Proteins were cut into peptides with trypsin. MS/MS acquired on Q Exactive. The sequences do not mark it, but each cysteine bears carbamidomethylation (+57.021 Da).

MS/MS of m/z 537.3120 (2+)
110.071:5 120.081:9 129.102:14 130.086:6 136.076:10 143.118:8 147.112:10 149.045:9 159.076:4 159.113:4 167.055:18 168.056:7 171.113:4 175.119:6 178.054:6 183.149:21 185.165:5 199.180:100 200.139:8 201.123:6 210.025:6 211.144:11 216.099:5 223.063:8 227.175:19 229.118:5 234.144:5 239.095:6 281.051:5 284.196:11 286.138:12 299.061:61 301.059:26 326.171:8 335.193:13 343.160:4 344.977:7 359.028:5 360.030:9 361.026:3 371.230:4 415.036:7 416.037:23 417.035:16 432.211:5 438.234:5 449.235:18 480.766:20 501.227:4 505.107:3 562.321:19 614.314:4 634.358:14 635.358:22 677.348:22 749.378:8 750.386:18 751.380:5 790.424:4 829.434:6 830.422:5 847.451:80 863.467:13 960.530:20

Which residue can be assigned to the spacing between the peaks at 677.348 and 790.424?
A residue mass of 113.084, that of leucine or isoleucine (L/I), matches the observed gap of 113.076.

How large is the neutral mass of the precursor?
1072.609 Da, i.e. (m/z − 1.00728) × 2.

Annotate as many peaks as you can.
147.112,y1
234.144,y2
335.193,y3
449.235,y4
562.321,y5
677.348,y6
790.424,y7
847.451,y8
960.530,y9
480.766,y9^2+
227.175,b2
284.196,b3
129.102,y1-H2O
130.086,y1-NH3
432.211,y4-NH3
829.434,y8-H2O
830.422,y8-NH3
199.180,a2
143.118,int IG-CO
171.113,int IG
201.123,int ID-CO
216.099,int NT
229.118,int ID
286.138,int GID
343.160,int DIN

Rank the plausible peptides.
IIGIDINTSK
Match confidence: very strong